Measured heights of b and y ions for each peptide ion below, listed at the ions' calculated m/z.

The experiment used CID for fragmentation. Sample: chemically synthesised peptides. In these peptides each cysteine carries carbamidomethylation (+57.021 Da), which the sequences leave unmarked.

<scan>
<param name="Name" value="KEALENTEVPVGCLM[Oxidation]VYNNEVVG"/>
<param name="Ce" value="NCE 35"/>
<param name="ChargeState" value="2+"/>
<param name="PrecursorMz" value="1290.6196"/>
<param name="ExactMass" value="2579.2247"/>
<masses>1014.51 1566.73 1210.63 1203.57 1154.04 915.44 1665.80 1786.87 1370.61 1540.77 1427.68 1949.93 1687.80 786.40 571.31 1267.65 685.35 794.37 1089.51 1032.49 1040.47 1111.56 442.27 844.41 1895.89 893.44 1794.84 631.30 975.47 1469.68 714.35 1313.59 634.33 517.26 1153.56</masses>
<heights>100.0 59.9 17.2 14.6 10.0 9.7 6.5 5.9 5.5 3.9 3.7 3.5 2.7 2.7 2.5 2.5 2.2 2.0 1.7 1.6 1.6 1.4 1.2 1.1 1.1 0.9 0.8 0.6 0.5 0.4 0.4 0.4 0.3 0.1 0.1</heights>
<annotation>"b9" "y14" "b11" "b21++" "b20++" "b8" "y15" "b16" "y12" "b14" "b13" "b17" "b15" "b7" "b5" "b12" "b6" "y7" "b19++" "b18++" "y9" "b10" "b4" "b15++" "y17" "y8" "y16" "y6" "b17++" "y13" "b13++" "y11" "b12++" "y5" "y10"</annotation>
</scan>

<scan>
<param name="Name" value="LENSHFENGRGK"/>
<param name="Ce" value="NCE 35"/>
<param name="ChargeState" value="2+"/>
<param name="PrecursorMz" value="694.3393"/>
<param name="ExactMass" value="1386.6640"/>
<masses>581.27 660.34 637.80 573.28 728.34 404.21 486.21 357.18 1145.54 243.13 857.38 531.30 1274.59 516.25 621.29 1241.57 592.78 444.21 472.74 1028.44 417.26 429.19 360.24 364.67 944.47 807.41 1184.54</masses>
<heights>100.0 56.5 46.0 20.2 17.8 8.9 8.5 8.2 7.1 7.1 6.1 5.8 3.6 3.3 3.0 2.4 2.1 1.7 1.7 1.5 1.2 1.0 0.8 0.7 0.3 0.1 0.1</heights>
<annotation>"b5" "y6" "y11++" "y10++" "b6" "y7++" "b8++" "b3" "y10" "b2" "b7" "y5" "y11" "y9++" "b11++" "b11" "b10++" "b4" "y8++" "b9" "y4" "b7++" "y3" "b6++" "y8" "y7" "b10"</annotation>
</scan>

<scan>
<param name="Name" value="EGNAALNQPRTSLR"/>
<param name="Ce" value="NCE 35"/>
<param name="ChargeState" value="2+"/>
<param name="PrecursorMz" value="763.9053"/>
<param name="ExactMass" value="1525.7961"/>
<masses>699.38 1352.69 729.44 476.28 670.32 670.87 578.33 613.85 1051.53 486.27 798.37 375.24 971.54 857.50 372.15 443.19 1239.61 542.81 556.27 632.38 301.11 1152.58 429.25 1084.62 620.31 288.20 526.27 895.43 1340.74 1155.66 1226.70 1397.76</masses>
<heights>100.0 15.2 9.4 8.5 7.5 7.5 7.4 6.9 6.1 4.1 3.3 3.2 2.9 2.6 2.4 2.4 2.3 2.1 2.1 2.0 1.9 1.8 1.6 1.6 1.3 1.0 0.9 0.8 0.6 0.5 0.3 0.2</heights>
<annotation>"y13++" "b13" "y6" "y4" "b7" "y12++" "y10++" "y11++" "b10" "y8++" "b8" "y3" "y8" "y7" "b4" "b5" "b12" "y9++" "b6" "y5" "b3" "b11" "y7++" "y9" "b12++" "y2" "b10++" "b9" "y12" "y10" "y11" "y13"</annotation>
</scan>

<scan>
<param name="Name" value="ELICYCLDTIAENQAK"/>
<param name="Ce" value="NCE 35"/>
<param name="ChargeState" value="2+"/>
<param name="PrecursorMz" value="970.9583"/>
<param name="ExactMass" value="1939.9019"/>
<masses>660.33 1262.60 989.49 1425.67 793.35 874.46 1281.59 589.29 1102.57 952.43 849.89 1585.70 773.42 460.25 1067.45 1168.50 1352.62 1481.67 839.34 679.31 1723.77 906.44 1595.71 516.25 713.34 356.22 1794.80 346.21 1698.78 495.25</masses>
<heights>100.0 53.2 43.4 33.6 33.2 26.3 25.9 25.3 24.6 24.5 23.8 23.5 19.5 17.0 13.7 11.3 10.5 10.1 9.1 7.3 3.6 3.3 3.0 3.0 2.9 2.5 2.5 2.0 1.9 0.2</heights>
<annotation>"y6" "y11" "y9" "y12" "y13++" "y8" "b10" "y5" "y10" "b7" "y14++" "y13" "y7" "y4" "b8" "b9" "b11" "b12" "b6" "b5" "b14" "y15++" "b13" "b4" "y12++" "b3" "b15" "y3" "y14" "y9++"</annotation>
</scan>

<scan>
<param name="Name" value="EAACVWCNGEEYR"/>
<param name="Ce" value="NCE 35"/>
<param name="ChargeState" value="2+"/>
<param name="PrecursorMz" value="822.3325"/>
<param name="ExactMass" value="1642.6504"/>
<masses>1113.44 927.36 686.77 767.33 531.22 1212.51 717.30 653.29 722.29 467.22 877.33 338.18 757.81 1469.55 557.22 596.27 1177.44 1306.48 432.15 1372.54 464.18 991.38 384.17 272.12 1443.58 1514.62</masses>
<heights>100.0 40.6 25.8 21.0 20.6 20.1 19.6 18.6 16.1 16.0 11.4 10.9 10.7 10.1 8.6 7.9 4.1 3.9 3.7 3.6 3.1 2.8 2.6 2.4 2.2 0.3</heights>
<annotation>"y8" "y7" "y10++" "y6" "b5" "y9" "b6" "y5" "y11++" "y3" "b7" "y2" "y12++" "b12" "y8++" "y4" "b10" "b11" "b4" "y10" "y7++" "b8" "y6++" "b3" "y11" "y12"</annotation>
</scan>

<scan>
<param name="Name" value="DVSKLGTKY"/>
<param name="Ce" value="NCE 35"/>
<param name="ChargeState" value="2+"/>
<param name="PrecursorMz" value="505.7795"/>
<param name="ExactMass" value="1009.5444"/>
<masses>796.46 398.73 448.27 581.33 468.25 829.48 215.10 709.42 182.08 543.31 701.38 310.18 415.24 430.23 600.34 302.13 411.22 355.22 351.20 272.16 291.17 895.52</masses>
<heights>100.0 46.6 34.0 31.0 25.4 24.6 21.5 15.1 10.9 9.9 8.8 7.2 5.3 5.3 4.7 4.3 3.8 2.4 0.5 0.2 0.2 0.1</heights>
<annotation>"y7" "y7++" "y8++" "y5" "y4" "b8" "b2" "y6" "y1" "b5" "b7" "y2" "b8++" "b4" "b6" "b3" "y3" "y6++" "b7++" "b5++" "y5++" "y8"</annotation>
</scan>

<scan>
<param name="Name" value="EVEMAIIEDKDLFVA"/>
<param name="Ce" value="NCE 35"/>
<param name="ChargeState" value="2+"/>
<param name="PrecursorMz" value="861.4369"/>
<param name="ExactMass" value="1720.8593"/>
<masses>767.38 816.91 786.41 693.84 1386.68 673.32 1533.75 807.42 1273.60 637.30 692.40 1030.48 936.47 1049.55 560.24 915.45 617.34 747.38 489.20 1158.57 581.82 1162.64 564.30 336.19 358.16 796.92 525.28 1233.67 449.28 404.22 1364.71 1493.76</masses>
<heights>100.0 98.6 38.4 23.4 18.3 15.6 12.5 10.6 5.8 5.8 5.7 5.3 5.3 4.9 4.6 3.8 3.8 3.4 3.2 2.3 2.3 2.2 2.0 2.0 2.0 1.4 1.1 0.9 0.9 0.5 0.4 0.2</heights>
<annotation>"b13++" "b14++" "b7" "b12++" "b12" "b6" "b13" "y7" "b11" "b11++" "y6" "b9" "y8" "y9" "b5" "b8" "y11++" "y13++" "b4" "b10" "y10++" "y10" "y5" "y3" "b3" "y14++" "y9++" "y11" "y4" "y7++" "y12" "y13"</annotation>
</scan>

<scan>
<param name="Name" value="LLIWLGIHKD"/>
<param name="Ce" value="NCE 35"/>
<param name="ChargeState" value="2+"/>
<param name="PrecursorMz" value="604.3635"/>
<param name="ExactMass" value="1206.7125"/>
<masses>491.28 868.47 569.30 682.39 981.55 227.18 547.82 526.34 946.59 399.20 639.42 340.26 262.14 537.84 696.44 809.53 512.28 434.74 1094.64 1074.68 285.16</masses>
<heights>100.0 87.4 66.5 52.5 50.9 32.1 31.2 29.4 19.2 18.8 14.4 13.7 13.3 12.5 10.8 8.7 8.0 6.4 2.0 1.3 0.4</heights>
<annotation>"y8++" "y7" "y5" "y6" "y8" "b2" "y9++" "b4" "b8" "y3" "b5" "b3" "y2" "b9++" "b6" "b7" "y4" "y7++" "y9" "b9" "y5++"</annotation>
</scan>

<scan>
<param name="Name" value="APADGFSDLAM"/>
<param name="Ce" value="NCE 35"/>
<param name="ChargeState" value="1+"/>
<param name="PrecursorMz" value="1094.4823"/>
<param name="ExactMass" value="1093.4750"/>
<masses>874.39 945.43 761.31 559.25 740.33 1023.45 646.28 355.16 855.36 926.39 412.18 683.31 536.24 334.18 449.21</masses>
<heights>100.0 71.5 55.1 10.4 7.7 7.2 7.1 4.2 4.2 4.2 1.7 1.5 0.7 0.3 0.2</heights>
<annotation>"b9" "b10" "b8" "b6" "y7" "y10" "b7" "b4" "y8" "y9" "b5" "y6" "y5" "y3" "y4"</annotation>
</scan>